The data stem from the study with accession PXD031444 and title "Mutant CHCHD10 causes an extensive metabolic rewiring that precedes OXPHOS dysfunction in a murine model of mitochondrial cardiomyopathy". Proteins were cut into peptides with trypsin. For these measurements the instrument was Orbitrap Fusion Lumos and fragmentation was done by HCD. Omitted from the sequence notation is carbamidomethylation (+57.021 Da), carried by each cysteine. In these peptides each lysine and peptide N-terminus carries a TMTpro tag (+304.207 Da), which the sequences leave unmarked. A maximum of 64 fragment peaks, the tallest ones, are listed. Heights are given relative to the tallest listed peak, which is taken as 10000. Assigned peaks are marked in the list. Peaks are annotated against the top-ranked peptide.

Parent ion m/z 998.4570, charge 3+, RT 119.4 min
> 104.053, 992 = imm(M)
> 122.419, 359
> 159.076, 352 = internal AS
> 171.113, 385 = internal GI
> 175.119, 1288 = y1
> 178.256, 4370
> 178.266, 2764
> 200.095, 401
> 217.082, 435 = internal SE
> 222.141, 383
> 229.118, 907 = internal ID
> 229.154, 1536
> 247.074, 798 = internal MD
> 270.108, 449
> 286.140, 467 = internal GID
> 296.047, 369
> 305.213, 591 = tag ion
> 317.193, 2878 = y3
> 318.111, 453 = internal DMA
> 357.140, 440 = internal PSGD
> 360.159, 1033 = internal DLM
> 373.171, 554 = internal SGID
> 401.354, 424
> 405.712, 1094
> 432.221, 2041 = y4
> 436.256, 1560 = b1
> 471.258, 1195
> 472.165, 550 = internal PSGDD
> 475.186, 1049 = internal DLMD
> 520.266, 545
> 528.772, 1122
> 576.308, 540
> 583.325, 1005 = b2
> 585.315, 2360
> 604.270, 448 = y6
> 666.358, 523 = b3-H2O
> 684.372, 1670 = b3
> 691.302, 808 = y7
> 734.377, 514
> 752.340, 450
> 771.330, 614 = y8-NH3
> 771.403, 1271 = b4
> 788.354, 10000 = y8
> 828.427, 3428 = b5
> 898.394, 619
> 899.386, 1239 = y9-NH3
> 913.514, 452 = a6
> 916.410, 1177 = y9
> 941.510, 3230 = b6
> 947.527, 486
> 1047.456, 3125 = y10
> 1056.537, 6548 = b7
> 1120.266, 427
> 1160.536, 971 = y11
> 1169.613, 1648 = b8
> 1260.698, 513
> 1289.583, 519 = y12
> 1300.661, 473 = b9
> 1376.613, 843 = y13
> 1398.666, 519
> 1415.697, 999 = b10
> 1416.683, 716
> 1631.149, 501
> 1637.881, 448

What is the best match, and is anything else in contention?
MFTSGIDLMDMASELMQPSGDDAAR, probability 0.90

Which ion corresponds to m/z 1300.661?
m/z 1300.661: b9, the first 9 residues (MFTSGIDLM), charge 1+.

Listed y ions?
y1, y3, y4, y6, y7, y8, y9, y10, y11, y12 and y13.

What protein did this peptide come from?
Delta(3,5)-Delta(2,4)-dienoyl-CoA isomerase, mitochondrial (Ech1, O35459), residues 112 to 136.